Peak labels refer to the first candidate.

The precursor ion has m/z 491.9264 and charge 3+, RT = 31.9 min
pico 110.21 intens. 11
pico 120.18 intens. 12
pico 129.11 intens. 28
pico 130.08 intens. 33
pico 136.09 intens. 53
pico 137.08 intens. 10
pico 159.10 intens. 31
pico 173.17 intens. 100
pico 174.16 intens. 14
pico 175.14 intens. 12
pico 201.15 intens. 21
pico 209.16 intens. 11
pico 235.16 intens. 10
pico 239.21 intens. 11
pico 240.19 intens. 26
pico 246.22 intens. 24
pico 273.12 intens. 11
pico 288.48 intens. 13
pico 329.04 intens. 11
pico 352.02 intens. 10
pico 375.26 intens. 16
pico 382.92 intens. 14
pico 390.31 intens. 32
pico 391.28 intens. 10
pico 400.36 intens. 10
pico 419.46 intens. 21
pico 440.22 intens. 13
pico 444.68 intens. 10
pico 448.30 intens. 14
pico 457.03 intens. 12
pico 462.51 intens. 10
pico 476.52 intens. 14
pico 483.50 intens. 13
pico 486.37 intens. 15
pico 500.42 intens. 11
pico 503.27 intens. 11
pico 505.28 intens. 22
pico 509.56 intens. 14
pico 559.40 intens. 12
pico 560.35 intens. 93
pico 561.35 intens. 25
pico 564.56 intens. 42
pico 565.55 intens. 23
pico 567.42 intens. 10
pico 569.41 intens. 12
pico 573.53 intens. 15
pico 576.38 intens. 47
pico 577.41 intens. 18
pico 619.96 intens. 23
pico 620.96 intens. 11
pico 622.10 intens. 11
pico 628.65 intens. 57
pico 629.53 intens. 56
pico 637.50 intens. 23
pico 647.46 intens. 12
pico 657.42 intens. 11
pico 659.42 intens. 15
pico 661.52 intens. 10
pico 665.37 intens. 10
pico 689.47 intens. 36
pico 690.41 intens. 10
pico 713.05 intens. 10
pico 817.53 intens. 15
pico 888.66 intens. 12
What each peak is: {"390.31": "y3", "505.28": "y4", "576.38": "y5", "689.47": "y6", "817.53": "y7", "509.56": "y9 2+", "573.53": "y10 2+", "637.50": "y11 2+", "201.15": "b2", "657.42": "b6", "129.11": "y1-H2O", "440.22": "b4-NH3", "173.17": "a2", "391.28": "y3 13C", "577.41": "y5 13C", "690.41": "y6 13C"}
Sequence: SLQQEAQIADSRK - 0.99
PTMs: none
Calculated monoisotopic mass: 1472.7583 Da
Precursor mass error: -0.6 ppm
Bond coverage: 8 of 12
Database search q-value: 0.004
Measured neutral mass: 1472.757 Da
Order not fixed by the main ion series: S1-L2, E5-A6, S11-K13

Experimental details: Protease: trypsin. Peptides were fragmented with HCD and the spectra were recorded on Orbitrap Fusion. Fragment tolerance: 0.5 m/z.